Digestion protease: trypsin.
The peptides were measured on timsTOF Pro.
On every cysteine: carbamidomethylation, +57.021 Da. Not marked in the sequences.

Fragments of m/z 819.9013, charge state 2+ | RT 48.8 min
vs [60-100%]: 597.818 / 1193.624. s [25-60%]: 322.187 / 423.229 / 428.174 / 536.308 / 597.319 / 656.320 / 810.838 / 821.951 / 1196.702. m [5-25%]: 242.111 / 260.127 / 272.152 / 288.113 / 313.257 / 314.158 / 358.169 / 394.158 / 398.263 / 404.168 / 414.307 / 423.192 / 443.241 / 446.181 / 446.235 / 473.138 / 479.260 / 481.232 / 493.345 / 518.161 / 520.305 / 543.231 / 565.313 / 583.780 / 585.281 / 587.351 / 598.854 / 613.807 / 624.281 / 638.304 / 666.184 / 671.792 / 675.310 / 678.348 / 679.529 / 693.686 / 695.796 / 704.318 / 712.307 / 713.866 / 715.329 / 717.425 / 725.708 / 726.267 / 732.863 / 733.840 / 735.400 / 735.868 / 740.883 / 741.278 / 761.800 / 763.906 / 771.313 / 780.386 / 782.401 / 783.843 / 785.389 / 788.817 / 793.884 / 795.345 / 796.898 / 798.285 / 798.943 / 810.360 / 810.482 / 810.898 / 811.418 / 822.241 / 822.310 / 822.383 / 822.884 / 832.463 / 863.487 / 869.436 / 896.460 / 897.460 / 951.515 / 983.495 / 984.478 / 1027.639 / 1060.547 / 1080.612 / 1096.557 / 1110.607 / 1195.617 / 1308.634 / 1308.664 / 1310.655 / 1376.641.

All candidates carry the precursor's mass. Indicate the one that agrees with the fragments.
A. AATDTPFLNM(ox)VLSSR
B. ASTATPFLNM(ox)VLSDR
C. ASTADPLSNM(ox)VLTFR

C
b and y ions that find a matching peak: 1 for A, 3 for B and 13 for C.

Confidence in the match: 0.99
Fragment ions:
| m/z | ion |
|---|---|
| 322.187 | y2 |
| 423.229 | y3 |
| 536.308 | y4 |
| 896.460 | y7 |
| 983.495 | y8 |
| 1096.557 | y9 |
| 1193.624 | y10 |
| 597.319 | y10^2+ |
| 1308.664 | y11 |
| 740.883 | y13^2+ |
| 260.127 | b3 |
| 446.181 | b5 |
| 543.231 | b6 |
| 656.320 | b7 |
| 832.463 | y7-CH4SO |
| 242.111 | b3-H2O |
| 428.174 | b5-H2O |
| 638.304 | b7-H2O |
| 810.898 | prec-H2O^2+ |